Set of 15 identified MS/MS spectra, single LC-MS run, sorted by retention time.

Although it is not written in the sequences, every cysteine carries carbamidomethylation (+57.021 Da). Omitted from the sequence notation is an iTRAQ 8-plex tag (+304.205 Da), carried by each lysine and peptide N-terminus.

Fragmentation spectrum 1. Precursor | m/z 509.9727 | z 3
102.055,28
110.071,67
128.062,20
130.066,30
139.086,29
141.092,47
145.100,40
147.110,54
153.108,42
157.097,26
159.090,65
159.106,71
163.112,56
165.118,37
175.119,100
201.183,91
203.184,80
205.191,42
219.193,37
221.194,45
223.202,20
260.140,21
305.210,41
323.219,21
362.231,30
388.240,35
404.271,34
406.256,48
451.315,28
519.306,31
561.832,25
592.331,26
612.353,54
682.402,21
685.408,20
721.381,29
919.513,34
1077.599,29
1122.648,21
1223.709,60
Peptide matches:
* TWETVKR - 90%
Observed mass: 1526.896 Da
Residues the ladder does not order: T4-K6
Peak identities: y1 at 175.119; y4++ at 404.271; y6 at 1122.648; y6++ at 561.832; b1 at 406.256; b2 at 592.331; b3 at 721.381; E immonium at 102.055; W immonium at 159.090; whole tag at 305.210

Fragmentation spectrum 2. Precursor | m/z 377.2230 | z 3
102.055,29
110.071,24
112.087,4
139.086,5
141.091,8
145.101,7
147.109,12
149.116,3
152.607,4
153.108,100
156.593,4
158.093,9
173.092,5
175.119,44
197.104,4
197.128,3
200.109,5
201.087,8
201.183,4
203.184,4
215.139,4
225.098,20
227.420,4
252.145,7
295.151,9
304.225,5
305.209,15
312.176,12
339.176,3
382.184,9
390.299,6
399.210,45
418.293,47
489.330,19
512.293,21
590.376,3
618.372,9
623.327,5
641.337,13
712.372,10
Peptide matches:
* LAEISHR - 99%
Observed mass: 1128.647 Da
Residues the ladder does not order: none
Peak identities: y1 at 175.119; y2 at 312.176; y2++ at 156.593; y3 at 399.210; y3++ at 200.109; y4 at 512.293; y5 at 641.337; y6 at 712.372; b1 at 418.293; b2 at 489.330; b3 at 618.372; y1-NH3 at 158.093; y2-NH3 at 295.151; y3-NH3 at 382.184; y5-H2O at 623.327; a1 at 390.299; a3 at 590.376; internal-AE-CO at 173.092; internal-SH-CO at 197.104; internal-AE at 201.087; internal-SH at 225.098; E immonium at 102.055; H immonium at 110.071; R-NH3 immonium at 112.087

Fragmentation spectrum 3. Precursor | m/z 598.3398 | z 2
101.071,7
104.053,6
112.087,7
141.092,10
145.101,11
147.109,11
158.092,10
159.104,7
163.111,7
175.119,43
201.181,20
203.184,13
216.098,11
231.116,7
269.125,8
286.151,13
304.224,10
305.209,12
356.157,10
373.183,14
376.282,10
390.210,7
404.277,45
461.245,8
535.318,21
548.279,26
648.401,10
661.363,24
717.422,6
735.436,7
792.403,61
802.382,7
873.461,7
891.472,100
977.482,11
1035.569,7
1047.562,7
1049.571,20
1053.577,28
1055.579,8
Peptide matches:
* VMLSASQR - 99%
Observed mass: 1194.665 Da
Residues the ladder does not order: S6-Q7
Peak identities: y1 at 175.119; y3 at 390.210; y4 at 461.245; y5 at 548.279; y6 at 661.363; y7 at 792.403; b1 at 404.277; b2 at 535.318; b3 at 648.401; b4 at 735.436; y1-NH3 at 158.092; y2-NH3 at 286.151; y3-NH3 at 373.183; b4-H2O at 717.422; a1 at 376.282; internal-SQ at 216.098; Q immonium at 101.071; M immonium at 104.053; R-NH3 immonium at 112.087; whole tag at 305.209

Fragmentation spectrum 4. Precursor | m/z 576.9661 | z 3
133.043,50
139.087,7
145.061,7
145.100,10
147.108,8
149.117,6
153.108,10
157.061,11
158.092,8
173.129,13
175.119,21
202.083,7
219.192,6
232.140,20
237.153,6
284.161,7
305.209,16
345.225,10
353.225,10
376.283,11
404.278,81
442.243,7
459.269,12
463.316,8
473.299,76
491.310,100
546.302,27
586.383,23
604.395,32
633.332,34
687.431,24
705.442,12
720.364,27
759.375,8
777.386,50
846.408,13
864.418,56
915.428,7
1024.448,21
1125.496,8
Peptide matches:
* VSITCSGSSSNIGR - 99%
Observed mass: 1727.876 Da
Residues the ladder does not order: none
Peak identities: y1 at 175.119; y2 at 232.140; y3 at 345.225; y4 at 459.269; y5 at 546.302; y6 at 633.332; y7 at 720.364; y8 at 777.386; y9 at 864.418; y10 at 1024.448; y11 at 1125.496; b1 at 404.278; b2 at 491.310; b3 at 604.395; b4 at 705.442; y1-NH3 at 158.092; y4-NH3 at 442.243; y8-H2O at 759.375; y9-H2O at 846.408; b2-H2O at 473.299; b3-H2O at 586.383; b4-H2O at 687.431; a1 at 376.283; a2 at 463.316; internal-SG at 145.061; internal-SN at 202.083; C(cam) immonium at 133.043

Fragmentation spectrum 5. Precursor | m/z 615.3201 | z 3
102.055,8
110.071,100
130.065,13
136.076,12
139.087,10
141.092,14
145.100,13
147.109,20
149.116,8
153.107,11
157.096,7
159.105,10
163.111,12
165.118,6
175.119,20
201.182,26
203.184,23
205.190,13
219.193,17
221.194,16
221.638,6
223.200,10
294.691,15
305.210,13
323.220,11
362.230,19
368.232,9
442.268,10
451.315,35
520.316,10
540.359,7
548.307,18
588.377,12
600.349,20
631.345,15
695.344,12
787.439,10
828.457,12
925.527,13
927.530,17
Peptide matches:
* GWM(ox)VGFEEHK - 99%
Observed mass: 1842.938 Da
Residues the ladder does not order: V4-E8
Peak identities: y1 at 451.315; y2 at 588.377; y2++ at 294.691; b1 at 362.230; b2 at 548.307; b3 at 695.344; y4-H2O at 828.457; b3-CH4SO at 631.345; b5-CH4SO at 787.439; a2 at 520.316; E immonium at 102.055; H immonium at 110.071; whole tag at 305.210

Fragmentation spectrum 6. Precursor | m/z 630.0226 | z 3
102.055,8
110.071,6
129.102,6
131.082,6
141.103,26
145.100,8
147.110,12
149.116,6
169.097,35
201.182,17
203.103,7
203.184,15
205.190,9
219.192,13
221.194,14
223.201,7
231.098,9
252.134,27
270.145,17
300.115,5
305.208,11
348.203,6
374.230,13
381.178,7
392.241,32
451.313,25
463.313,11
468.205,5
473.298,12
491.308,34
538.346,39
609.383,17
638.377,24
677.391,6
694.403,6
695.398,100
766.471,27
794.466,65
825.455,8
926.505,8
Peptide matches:
* SVFGVPATESASK - 99%
Observed mass: 1887.046 Da
Residues the ladder does not order: P6-A7, E9-S10
Peak identities: y1 at 451.313; y2 at 538.346; y3 at 609.383; y5 at 825.455; y6 at 926.505; b1 at 392.241; b2 at 491.308; b3 at 638.377; b4 at 695.398; b5 at 794.466; b2-H2O at 473.298; b4-H2O at 677.391; a2 at 463.313; a5 at 766.471; internal-PA at 169.097; internal-TE-CO at 203.103; internal-TE at 231.098; internal-PAT-H2O at 252.134; internal-PAT at 270.145; E immonium at 102.055; whole tag at 305.208

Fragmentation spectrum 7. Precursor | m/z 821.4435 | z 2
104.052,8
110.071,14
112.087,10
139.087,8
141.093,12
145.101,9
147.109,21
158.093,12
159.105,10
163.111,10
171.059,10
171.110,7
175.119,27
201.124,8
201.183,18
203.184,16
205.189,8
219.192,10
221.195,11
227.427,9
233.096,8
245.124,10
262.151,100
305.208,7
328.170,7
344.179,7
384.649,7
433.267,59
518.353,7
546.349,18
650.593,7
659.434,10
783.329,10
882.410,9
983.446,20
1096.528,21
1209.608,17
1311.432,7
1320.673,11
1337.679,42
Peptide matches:
* QLITVTMSSDSR - 99%
Observed mass: 1640.872 Da
Residues the ladder does not order: T6-D10
Peak identities: y1 at 175.119; y2 at 262.151; y7 at 783.329; y8 at 882.410; y9 at 983.446; y10 at 1096.528; y11 at 1209.608; b1 at 433.267; b2 at 546.349; b3 at 659.434; y1-NH3 at 158.093; y2-NH3 at 245.124; a2 at 518.353; internal-TV at 201.124; internal-TM at 233.096; M immonium at 104.052; R-NH3 immonium at 112.087

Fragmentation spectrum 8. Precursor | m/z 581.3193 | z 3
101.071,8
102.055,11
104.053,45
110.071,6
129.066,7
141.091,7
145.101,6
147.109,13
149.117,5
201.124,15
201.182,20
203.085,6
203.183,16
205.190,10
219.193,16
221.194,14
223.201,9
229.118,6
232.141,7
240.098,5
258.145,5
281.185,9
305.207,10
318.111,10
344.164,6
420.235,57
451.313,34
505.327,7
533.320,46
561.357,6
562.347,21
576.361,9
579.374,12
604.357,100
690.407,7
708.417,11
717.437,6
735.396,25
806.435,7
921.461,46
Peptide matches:
* DLAMADLEQK - 90%
Observed mass: 1740.936 Da
Residues the ladder does not order: none
Peak identities: y1 at 451.313; y2 at 579.374; y3 at 708.417; b1 at 420.235; b2 at 533.320; b3 at 604.357; b4 at 735.396; b5 at 806.435; b6 at 921.461; y2-NH3 at 562.347; y3-H2O at 690.407; a2 at 505.327; a3 at 576.361; internal-DL-CO at 201.124; internal-AM at 203.085; internal-DL at 229.118; internal-MAD at 318.111; Q immonium at 101.071; E immonium at 102.055; M immonium at 104.053

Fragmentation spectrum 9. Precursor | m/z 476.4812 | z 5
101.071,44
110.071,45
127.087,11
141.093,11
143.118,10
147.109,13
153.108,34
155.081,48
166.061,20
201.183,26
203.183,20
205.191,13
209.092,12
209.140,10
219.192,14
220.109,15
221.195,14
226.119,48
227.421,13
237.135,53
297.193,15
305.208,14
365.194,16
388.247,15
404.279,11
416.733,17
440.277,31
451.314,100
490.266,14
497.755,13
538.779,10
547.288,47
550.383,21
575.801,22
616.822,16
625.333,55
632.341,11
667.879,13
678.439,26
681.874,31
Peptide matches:
* VHQYFNVGLIQPGAVK - 99%
Observed mass: 2377.370 Da
Residues the ladder does not order: H2-Y4, V7-G8, I10-Q11, G13-A14
Peak identities: y1 at 451.314; y2 at 550.383; y4 at 678.439; y5++ at 388.247; b1 at 404.279; b4++ at 416.733; b5++ at 490.266; b6++ at 547.288; b8++ at 625.333; b9++ at 681.874; b6-NH3++ at 538.779; b8-NH3++ at 616.822; internal-PG-CO at 127.087; internal-PG at 155.081; internal-QP at 226.119; Q immonium at 101.071; H immonium at 110.071; whole tag at 305.208

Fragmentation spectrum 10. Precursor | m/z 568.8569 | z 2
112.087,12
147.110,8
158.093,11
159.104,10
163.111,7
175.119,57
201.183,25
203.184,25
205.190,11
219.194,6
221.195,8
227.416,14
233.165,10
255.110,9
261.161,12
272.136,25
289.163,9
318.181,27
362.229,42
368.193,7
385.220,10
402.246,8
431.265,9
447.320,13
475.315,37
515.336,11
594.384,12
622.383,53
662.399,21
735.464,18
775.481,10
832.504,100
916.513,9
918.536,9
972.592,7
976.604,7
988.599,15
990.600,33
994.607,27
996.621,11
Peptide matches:
* GIFLLNR - 95%
Observed mass: 1135.699 Da
Residues the ladder does not order: none
Peak identities: y1 at 175.119; y2 at 289.163; y3 at 402.246; y4 at 515.336; y5 at 662.399; y6 at 775.481; b1 at 362.229; b2 at 475.315; b3 at 622.383; b4 at 735.464; y1-NH3 at 158.093; y2-NH3 at 272.136; y3-NH3 at 385.220; a2 at 447.320; a3 at 594.384; internal-IF-CO at 233.165; internal-IF at 261.161; R-NH3 immonium at 112.087

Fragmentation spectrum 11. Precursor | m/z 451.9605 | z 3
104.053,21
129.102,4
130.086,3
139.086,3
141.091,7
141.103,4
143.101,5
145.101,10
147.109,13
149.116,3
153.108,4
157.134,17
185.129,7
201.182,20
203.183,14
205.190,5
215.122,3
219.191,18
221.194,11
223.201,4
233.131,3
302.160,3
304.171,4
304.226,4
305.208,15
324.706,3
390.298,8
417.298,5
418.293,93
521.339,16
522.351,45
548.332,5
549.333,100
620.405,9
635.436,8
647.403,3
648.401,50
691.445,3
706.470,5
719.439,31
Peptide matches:
* LMVALAK - 99%
Observed mass: 1352.860 Da
Residues the ladder does not order: A6-K7
Peak identities: y2 at 522.351; y3 at 635.436; y4 at 706.470; b1 at 418.293; b2 at 549.333; b3 at 648.401; b4 at 719.439; a1 at 390.298; a2 at 521.339; a3 at 620.405; a4 at 691.445; internal-AL-CO at 157.134; internal-AL at 185.129; M immonium at 104.053; whole tag at 305.208

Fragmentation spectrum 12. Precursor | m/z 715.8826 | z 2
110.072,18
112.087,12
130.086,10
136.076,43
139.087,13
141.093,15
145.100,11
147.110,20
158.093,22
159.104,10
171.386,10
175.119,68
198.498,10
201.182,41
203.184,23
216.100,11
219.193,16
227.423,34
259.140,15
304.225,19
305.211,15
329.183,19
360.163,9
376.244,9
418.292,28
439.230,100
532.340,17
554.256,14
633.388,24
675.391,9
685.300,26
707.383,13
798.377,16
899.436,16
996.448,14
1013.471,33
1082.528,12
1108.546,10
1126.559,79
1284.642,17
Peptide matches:
* LNTIMDYTR - 99%
Observed mass: 1429.751 Da
Residues the ladder does not order: Y7-T8
Peak identities: y1 at 175.119; y3 at 439.230; y4 at 554.256; y5 at 685.300; y6 at 798.377; y7 at 899.436; y8 at 1013.471; b1 at 418.292; b2 at 532.340; b3 at 633.388; y1-NH3 at 158.093; y2-NH3 at 259.140; y8-NH3 at 996.448; internal-NTI at 329.183; R-NH3 immonium at 112.087; Y immonium at 136.076; whole tag at 305.211

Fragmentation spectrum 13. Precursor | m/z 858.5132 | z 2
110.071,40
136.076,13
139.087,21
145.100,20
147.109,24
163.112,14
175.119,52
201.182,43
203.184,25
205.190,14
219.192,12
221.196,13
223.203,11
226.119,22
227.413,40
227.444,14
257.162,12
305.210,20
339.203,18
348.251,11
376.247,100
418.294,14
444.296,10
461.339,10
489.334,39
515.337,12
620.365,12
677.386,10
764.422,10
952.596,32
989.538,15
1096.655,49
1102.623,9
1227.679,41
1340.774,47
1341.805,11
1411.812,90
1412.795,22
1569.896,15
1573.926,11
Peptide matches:
* ALMGSPQLVAAVVR - 99%
Observed mass: 1715.012 Da
Residues the ladder does not order: P6-Q7, A11-V13
Peak identities: y1 at 175.119; y4 at 444.296; y5 at 515.337; y9 at 952.596; y11 at 1096.655; y12 at 1227.679; y13 at 1340.774; b1 at 376.247; b2 at 489.334; b3 at 620.365; b4 at 677.386; b5 at 764.422; b7 at 989.538; b8 at 1102.623; y2-NH3 at 257.162; a1 at 348.251; a2 at 461.339; internal-PQ at 226.119; internal-PQL at 339.203; whole tag at 305.210

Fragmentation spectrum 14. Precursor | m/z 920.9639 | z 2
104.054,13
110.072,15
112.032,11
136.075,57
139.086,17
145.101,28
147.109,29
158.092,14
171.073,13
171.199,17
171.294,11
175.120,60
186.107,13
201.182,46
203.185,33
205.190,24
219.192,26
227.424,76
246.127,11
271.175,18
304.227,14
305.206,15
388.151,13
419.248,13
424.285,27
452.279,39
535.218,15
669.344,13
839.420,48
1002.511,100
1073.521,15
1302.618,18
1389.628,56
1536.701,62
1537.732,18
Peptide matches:
* FSNADYAVSYMLR - 99%
Observed mass: 1839.913 Da
Residues the ladder does not order: N3-D5, Y6-A7, S9-Y10, M11-L12
Peak identities: y1 at 175.120; y3 at 419.248; y5 at 669.344; y8 at 1002.511; y11 at 1302.618; y12 at 1389.628; b1 at 452.279; b5 at 839.420; b7 at 1073.521; y1-NH3 at 158.092; y2-NH3 at 271.175; b11-NH3 at 1536.701; a1 at 424.285; M immonium at 104.054; Y immonium at 136.075

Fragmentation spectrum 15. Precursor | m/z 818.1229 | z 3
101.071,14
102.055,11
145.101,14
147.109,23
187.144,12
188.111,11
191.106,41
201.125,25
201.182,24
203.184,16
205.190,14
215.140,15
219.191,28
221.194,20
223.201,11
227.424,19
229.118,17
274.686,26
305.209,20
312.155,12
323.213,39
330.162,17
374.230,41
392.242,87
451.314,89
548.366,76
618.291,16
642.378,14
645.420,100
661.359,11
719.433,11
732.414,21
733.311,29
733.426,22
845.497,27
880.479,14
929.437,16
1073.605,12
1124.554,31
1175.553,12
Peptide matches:
* SPPFFEDLTLDLQPPK - 90%
Observed mass: 2451.347 Da
Residues the ladder does not order: P2-F5, E6-D7, L8-Q13
Peak identities: y1 at 451.314; y2 at 548.366; y2++ at 274.686; y3 at 645.420; y3++ at 323.213; b1 at 392.242; b5 at 880.479; b7 at 1124.554; internal-DL at 229.118; internal-DLT-H2O at 312.155; internal-DLT at 330.162; internal-PPFFE at 618.291; internal-PPFFED at 733.311; Q immonium at 101.071; E immonium at 102.055; whole tag at 305.209

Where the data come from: The sample was prepared from Capra hircus. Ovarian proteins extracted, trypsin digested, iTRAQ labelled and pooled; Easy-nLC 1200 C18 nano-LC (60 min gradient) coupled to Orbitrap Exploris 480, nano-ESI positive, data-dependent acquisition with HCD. The sample: strain: Anhui white goat; material: ovary; itraq mix: prepubertal and pubertal ovaries. The proteins were cleaved with trypsin.